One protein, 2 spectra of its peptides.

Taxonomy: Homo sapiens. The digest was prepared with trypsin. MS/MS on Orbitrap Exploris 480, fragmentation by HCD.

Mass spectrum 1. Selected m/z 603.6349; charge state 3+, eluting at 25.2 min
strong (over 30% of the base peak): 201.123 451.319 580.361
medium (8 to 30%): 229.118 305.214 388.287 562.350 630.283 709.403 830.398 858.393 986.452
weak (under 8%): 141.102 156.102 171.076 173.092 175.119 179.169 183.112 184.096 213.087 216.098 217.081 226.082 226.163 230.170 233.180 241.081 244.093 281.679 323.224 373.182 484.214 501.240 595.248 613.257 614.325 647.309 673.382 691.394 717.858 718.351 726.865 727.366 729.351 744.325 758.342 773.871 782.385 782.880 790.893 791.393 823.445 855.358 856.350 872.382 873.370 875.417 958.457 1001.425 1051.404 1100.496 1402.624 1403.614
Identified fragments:
ion	m/z
y1	451.319
y1(2+)	226.163
y2	580.361
y3	709.403
y4	823.445
y9(2+)	726.865
y10(2+)	790.893
b2	229.118
b5	614.325
b6	729.351
b7	858.393
b8	986.452
b9	1100.496
y2-H2O	562.350
y2-H2O(2+)	281.679
y3-H2O	691.394
y9-H2O(2+)	717.858
y9-NH3(2+)	718.351
y10-NH3(2+)	782.385
a2	201.123
a7	830.398
a8	958.457
int. NE-CO	216.098
int. NE-H2O	226.082
int. NE	244.093
int. TRD	373.182
int. QTRD	501.240
whole tag	305.214
y9(2+) iso1	727.366
y10-NH3(2+) iso1	782.880
y10(2+) iso1	791.393
Sequence: DLQTRDEQNEEK[TMTpro] - 99%

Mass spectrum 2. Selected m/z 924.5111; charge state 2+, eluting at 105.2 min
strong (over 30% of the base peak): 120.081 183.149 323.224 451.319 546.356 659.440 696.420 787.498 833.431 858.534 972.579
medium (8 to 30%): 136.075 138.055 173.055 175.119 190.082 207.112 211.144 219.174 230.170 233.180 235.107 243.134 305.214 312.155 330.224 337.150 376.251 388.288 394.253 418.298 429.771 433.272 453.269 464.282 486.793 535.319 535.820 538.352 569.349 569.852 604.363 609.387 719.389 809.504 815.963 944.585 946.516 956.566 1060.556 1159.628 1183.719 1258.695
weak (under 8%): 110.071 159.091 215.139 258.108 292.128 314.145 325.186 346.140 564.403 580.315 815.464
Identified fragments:
ion	m/z
y2	190.082
y3	337.150
b1	433.272
b2	546.356
b3	659.440
b4	787.498
b5	858.534
b6	972.579
y2-NH3	173.055
a6	944.585
int. SFG	292.128
int. QAN	314.145
int. NPI	325.186
int. PILE	453.269
imm(F)	120.081
whole tag	305.214
Sequence: [TMTpro]-QLLQANPILESFGN - 99%

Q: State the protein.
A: Myosin-10 (MYH10, P35580).